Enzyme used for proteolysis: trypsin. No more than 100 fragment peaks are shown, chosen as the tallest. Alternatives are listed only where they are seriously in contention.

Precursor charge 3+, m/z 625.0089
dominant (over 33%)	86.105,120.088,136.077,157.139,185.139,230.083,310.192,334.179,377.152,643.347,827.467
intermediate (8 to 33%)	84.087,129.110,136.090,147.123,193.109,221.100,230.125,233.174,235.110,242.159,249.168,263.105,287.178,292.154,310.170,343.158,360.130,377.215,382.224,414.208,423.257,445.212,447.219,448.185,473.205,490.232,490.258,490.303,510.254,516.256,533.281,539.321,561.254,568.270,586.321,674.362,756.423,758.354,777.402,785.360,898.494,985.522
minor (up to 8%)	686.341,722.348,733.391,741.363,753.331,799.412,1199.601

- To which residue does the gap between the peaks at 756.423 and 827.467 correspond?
  Difference 71.044, in line with alanine (A) (residue mass 71.037).

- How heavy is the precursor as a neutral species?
  (m/z − 1.00728) × 3 = 1872.005 Da.

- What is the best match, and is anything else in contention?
  AINDFLLTSAAIGYLYK, probability 99%

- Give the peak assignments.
  643.347: y5, 157.139: a2, 827.467: y7, 136.077: immonium Y, 334.179: int IGY, 586.321: y4, 985.522: y9, 674.362: b6, 423.257: y3, 310.170: y2, 561.254: b5, 756.423: y6, 898.494: y8, 490.232: int INDF, 343.158: int IND, 414.208: b4

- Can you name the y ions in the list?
  y2, y3, y4, y5, y6, y7, y8 and y9.

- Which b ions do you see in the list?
  b4, b5 and b6.

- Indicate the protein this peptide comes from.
  L-serine dehydratase (sdaA, P56072, Helicobacter pylori), residues 313 to 329.